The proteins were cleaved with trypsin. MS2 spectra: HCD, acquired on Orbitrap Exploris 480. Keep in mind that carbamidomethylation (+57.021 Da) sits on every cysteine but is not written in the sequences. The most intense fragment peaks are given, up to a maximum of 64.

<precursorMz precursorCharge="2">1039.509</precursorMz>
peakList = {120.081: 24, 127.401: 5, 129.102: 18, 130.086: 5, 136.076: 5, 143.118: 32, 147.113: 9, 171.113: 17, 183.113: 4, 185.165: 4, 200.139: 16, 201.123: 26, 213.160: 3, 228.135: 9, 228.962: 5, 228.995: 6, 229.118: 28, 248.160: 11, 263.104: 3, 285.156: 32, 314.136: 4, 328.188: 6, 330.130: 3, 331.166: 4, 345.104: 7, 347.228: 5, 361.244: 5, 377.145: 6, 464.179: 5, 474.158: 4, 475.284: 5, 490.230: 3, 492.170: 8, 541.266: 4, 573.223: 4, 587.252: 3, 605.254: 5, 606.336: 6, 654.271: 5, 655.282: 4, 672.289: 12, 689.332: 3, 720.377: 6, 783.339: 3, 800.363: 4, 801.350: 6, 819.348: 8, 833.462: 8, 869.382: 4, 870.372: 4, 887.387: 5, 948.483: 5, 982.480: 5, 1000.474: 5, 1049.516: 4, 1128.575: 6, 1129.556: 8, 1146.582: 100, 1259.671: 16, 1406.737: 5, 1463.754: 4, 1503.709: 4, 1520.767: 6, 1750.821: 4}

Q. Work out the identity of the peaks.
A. 147.113 y1 | 347.228 y3 | 475.284 y4 | 606.336 y5 | 720.377 y6 | 833.462 y7 | 948.483 y8 | 1049.516 y9 | 1146.582 y10 | 1259.671 y11 | 1406.737 y12 | 1463.754 y13 | 1520.767 y14 | 1750.821 y16 | 229.118 b2 | 328.188 b3 | 672.289 b7 | 819.348 b8 | 129.102 y1-H2O | 130.086 y1-NH3 | 1128.575 y10-H2O | 1129.556 y10-NH3 | 654.271 b7-H2O | 801.350 b8-H2O | 201.123 a2 | 185.165 int LV-CO | 200.139 int LN-CO | 213.160 int LV | 228.135 int LN | 314.136 int PTD | 330.130 int VDD | 345.104 int DDGG | 377.145 int DGGF | 541.266 int PTDLN | 120.081 immonium F

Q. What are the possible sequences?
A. DLVDDGGFIPTDLNMQSIK
Posterior probability: 99%

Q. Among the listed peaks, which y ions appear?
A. y1, y3, y4, y5, y6, y7, y8, y9, y10, y11, y12, y13, y14 and y16.

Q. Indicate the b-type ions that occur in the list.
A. b2, b3, b7 and b8.

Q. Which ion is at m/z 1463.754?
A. Ion: y13. m/z: 1463.754. Corresponds to the last 13 residues (GFIPTDLNMQSIK), charge 1+.

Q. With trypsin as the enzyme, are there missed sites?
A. There are none.